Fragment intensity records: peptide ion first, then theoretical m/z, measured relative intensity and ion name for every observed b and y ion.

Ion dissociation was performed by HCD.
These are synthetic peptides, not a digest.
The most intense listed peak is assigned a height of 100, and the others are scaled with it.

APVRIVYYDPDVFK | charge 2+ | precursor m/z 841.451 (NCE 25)
147.113 | 11 [y1]
294.181 | 28 [y2]
393.250 | 12 [y3]
605.329 | 100 [y5]
636.419 | 6 [b6]
645.330 | 6 [b11^2]
694.864 | 3 [b12^2]
720.356 | 3 [y6]
799.482 | 6 [b7]
883.420 | 2 [y7]
962.546 | 5 [b8]
1046.483 | 2 [y8]
1077.573 | 100 [b9]
1258.635 | 3 [y10]
1289.652 | 19 [b11]
1388.721 | 15 [b12]
1535.789 | 5 [b13]

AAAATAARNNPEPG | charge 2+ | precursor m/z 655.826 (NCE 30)
143.081 | 8 [b2]
173.092 | 100 [y2]
214.119 | 17 [b3]
285.156 | 6 [b4]
302.135 | 8 [y3]
386.203 | 5 [b5]
399.187 | 4 [y4]
456.736 | 5 [b10^2]
457.241 | 8 [b6]
854.411 | 21 [y8]
912.465 | 23 [b10]
925.449 | 12 [y9]
1026.496 | 16 [y10]
1097.533 | 4 [y11]
1138.560 | 73 [b12]

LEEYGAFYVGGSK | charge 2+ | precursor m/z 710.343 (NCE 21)
147.113 | 2 [y1]
234.145 | 2 [y2]
243.134 | 100 [b2]
291.166 | 4 [y3]
348.188 | 23 [y4]
372.177 | 57 [b3]
447.256 | 15 [y5]
524.759 | 3 [y10^2]
535.240 | 20 [b4]
589.280 | 18 [y11^2]
592.261 | 7 [b5]
610.320 | 28 [y6]
653.801 | 8 [y12^2]
663.298 | 12 [b6]
757.388 | 41 [y7]
810.367 | 7 [b7]
828.425 | 20 [y8]
885.446 | 77 [y9]
973.430 | 5 [b8]
1048.510 | 53 [y10]
1072.499 | 5 [b9]
1129.520 | 2 [b10]
1177.552 | 67 [y11]
1306.595 | 6 [y12]

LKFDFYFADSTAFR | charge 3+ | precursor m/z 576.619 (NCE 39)
175.119 | 50 [y1]
242.186 | 14 [b2]
322.187 | 25 [y2]
389.255 | 9 [b3]
393.224 | 49 [y3]
494.272 | 42 [y4]
504.282 | 12 [b4]
581.304 | 100 [y5]
651.350 | 12 [b5]
696.331 | 88 [y6]
767.368 | 62 [y7]
814.413 | 20 [b6]
914.437 | 17 [y8]
961.482 | 4 [b7]
1077.500 | 2 [y9]

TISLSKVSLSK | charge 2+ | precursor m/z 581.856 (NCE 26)
147.113 | 7 [y1]
215.139 | 35 [b2]
234.145 | 7 [y2]
302.171 | 9 [b3]
434.261 | 3 [y4]
474.790 | 74 [y9^2]
531.332 | 7 [y10^2]
533.329 | 7 [y5]
661.424 | 6 [y6]
748.456 | 24 [y7]
861.540 | 13 [y8]
948.572 | 100 [y9]

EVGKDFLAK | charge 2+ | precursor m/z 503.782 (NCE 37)
147.113 | 95 [y1]
218.150 | 81 [y2]
229.118 | 13 [b2]
331.234 | 25 [y3]
361.216 | 3 [y6^2]
389.727 | 27 [y7^2]
414.235 | 8 [b4]
439.261 | 18 [y8^2]
478.302 | 33 [y4]
529.262 | 2 [b5]
593.329 | 54 [y5]
676.330 | 6 [b6]
721.424 | 10 [y6]
778.446 | 100 [y7]
877.514 | 5 [y8]